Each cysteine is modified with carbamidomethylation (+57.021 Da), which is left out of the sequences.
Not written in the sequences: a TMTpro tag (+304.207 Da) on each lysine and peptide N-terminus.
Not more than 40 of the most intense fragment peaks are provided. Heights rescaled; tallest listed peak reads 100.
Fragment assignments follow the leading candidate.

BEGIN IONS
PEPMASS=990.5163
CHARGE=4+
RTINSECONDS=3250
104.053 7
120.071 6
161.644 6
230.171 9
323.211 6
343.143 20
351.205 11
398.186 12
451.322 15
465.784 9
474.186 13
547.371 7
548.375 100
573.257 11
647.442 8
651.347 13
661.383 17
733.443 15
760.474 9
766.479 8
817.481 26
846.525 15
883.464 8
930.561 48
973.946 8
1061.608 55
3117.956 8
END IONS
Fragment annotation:
- y1 +K, 451.322
- y2 +P, 548.375
- y3 +V, 647.442
- b3 +IQD, 661.383
- b5 +VG, 817.481
- b6 +L, 930.561
- b7 +M, 1061.608
- internal-PMGG, 343.143
- internal-VPGP, 351.205
- internal-PMGGM, 474.186
- internal-PMGGMV, 573.257
- imm. M, 104.053
Top candidate: IQDVGLMPMGGMVPGPVSAAAPASEAAEEEDVPK 0.60; none of these 0.40
Neutral mass: 3958.036 Da

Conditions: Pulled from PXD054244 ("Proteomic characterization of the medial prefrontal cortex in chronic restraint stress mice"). Organism of origin: Mus musculus. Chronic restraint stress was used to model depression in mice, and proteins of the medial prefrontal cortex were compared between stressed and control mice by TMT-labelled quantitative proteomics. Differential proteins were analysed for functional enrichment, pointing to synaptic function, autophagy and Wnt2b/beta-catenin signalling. Enzymatic digestion was performed using trypsin. Acquisition was done on Orbitrap Fusion Lumos.